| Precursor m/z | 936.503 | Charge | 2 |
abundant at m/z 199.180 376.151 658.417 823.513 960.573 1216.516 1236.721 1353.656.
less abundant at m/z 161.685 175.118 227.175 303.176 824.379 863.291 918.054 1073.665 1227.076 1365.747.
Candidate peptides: {"YTELEYIHALTLLHR": "90%"}
Modified residues: none
Monoisotopic mass: 1870.9941 Da
Intensity explained: 55%
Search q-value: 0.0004
Protein match: Exocyst complex component 4 (EXOC4, Q96A65)
Location: 920-934
Organism: Homo sapiens
Neutral mass: 1870.991 Da
Order not fixed by the main ion series: Y1-L4, A9-H14
Peak annotations:
- y(1), 175.118
- LL-28 internal, 199.180
- LL internal, 227.175
- b(3)-18, 376.151
- y(7), 823.513
- y(8), 960.573
- y(9), 1073.665
- y(10), 1236.721
- y(11), 1365.747

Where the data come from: Organism(s): Homo sapiens. Experimental condition: material: retinal pigment epithelium, organelle-enriched fraction; clinical group: early AMD (Minnesota Grading System stage 2). Enzyme: trypsin. Instrument of acquisition: Orbitrap Fusion Lumos.